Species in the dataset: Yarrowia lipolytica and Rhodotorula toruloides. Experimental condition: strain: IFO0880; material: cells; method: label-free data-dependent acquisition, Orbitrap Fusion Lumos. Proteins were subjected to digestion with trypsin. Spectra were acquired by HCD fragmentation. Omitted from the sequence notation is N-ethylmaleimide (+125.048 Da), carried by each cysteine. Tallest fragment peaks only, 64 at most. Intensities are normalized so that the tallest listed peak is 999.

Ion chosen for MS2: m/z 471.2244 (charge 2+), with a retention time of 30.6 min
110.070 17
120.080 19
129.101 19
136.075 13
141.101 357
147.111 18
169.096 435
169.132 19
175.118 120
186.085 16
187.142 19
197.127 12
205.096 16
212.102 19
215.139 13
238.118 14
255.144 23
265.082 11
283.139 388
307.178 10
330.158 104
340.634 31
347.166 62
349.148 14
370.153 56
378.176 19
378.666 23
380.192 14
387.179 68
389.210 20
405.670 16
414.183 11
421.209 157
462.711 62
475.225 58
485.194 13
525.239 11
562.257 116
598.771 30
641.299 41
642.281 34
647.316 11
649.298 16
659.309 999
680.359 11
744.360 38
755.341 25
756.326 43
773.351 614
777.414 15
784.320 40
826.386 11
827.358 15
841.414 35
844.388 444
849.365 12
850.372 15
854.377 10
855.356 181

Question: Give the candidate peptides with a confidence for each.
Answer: PANPSQGDR
Posterior probability: 99%
Next best: -

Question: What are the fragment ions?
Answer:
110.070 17 ?
120.080 19 ?
129.101 19 ?
136.075 13 ?
141.101 357 a2
147.111 18 ?
169.096 435 b2
169.132 19 ?
175.118 120 y1
186.085 16 internal-AN
187.142 19 ?
197.127 12 ?
205.096 16 ?
212.102 19 internal-NP
215.139 13 ?
238.118 14 y4++
255.144 23 a3
265.082 11 ?
283.139 388 b3
307.178 10 ?
330.158 104 y6++
340.634 31 ?
347.166 62 y3
349.148 14 ?
370.153 56 ?
378.176 19 y7-H2O++
378.666 23 y7-NH3++
380.192 14 b4
387.179 68 y7++
389.210 20 ?
405.670 16 ?
414.183 11 y8-NH3++
421.209 157 ?
462.711 62 precursor-NH3++
475.225 58 y4
485.194 13 internal-PSQGD
525.239 11 ?
562.257 116 y5
598.771 30 ?
641.299 41 y6-H2O
642.281 34 y6-NH3
647.316 11 ?
649.298 16 ?
659.309 999 y6
680.359 11 ?
744.360 38 ?
755.341 25 y7-H2O
756.326 43 y7-NH3
773.351 614 y7
777.414 15 ?
784.320 40 ?
826.386 11 ?
827.358 15 y8-NH3
841.414 35 ?
844.388 444 y8
849.365 12 ?
850.372 15 ?
854.377 10 ?
855.356 181 ?

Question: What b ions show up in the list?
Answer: b2, b3 and b4.

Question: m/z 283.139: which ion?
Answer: m/z 283.139 = b3; the first 3 residues (PAN), charge 1+.

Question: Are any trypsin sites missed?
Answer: No missed sites.

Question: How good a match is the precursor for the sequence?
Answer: The computed m/z is 471.2254; the error is therefore -2.1 ppm.